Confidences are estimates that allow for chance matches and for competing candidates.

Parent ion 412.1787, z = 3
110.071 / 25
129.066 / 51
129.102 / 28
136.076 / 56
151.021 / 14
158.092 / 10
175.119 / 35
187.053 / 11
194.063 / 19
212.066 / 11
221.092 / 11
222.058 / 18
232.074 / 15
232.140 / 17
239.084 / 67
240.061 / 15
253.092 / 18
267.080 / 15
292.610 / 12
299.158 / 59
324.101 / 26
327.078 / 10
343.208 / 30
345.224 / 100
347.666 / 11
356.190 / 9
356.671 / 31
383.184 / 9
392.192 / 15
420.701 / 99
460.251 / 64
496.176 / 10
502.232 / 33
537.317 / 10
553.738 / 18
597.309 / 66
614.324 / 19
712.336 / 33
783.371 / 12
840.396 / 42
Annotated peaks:
mz,ion
175.12,y1 +R
232.14,y2 +G
345.22,y3 +L
460.25,y4 +D
597.31,y5 +H
299.16,y5++
712.34,y6 +D
356.67,y6++
783.37,y7 +A
392.19,y7++
840.40,y8 +G
420.70,y8++
502.23,y9++ +Y
232.07,b2 +AC[Carbamidomethyl]
158.09,y1-NH3
347.67,y6-H2O++
383.18,y7-H2O++
129.07,int GA
221.09,int YG
253.09,int DH
324.10,int C[Carbamidomethyl]Y
110.07,H immonium
136.08,Y immonium
Candidate: AC[Carbamidomethyl]YGADHDLGR
Probability correct: 99%
Close rivals: -
Modifications: carbamidomethylation on C2 | Chemical formula: C50H75N17O18S | Calculated monoisotopic mass: 1233.5197 Da | Precursor error: -4.4 ppm | Explained intensity: 73% | Source protein: All-trans-retinol 13,14-reductase (RETSAT, Q6NUM9) | Protein positions: 533-543 | Protein's organism: Homo sapiens | Observed mass: 1233.514 Da | Residues whose order the peaks leave open: A1-C2

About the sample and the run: The sample material stems from Homo sapiens. Fragmentation technique: HCD.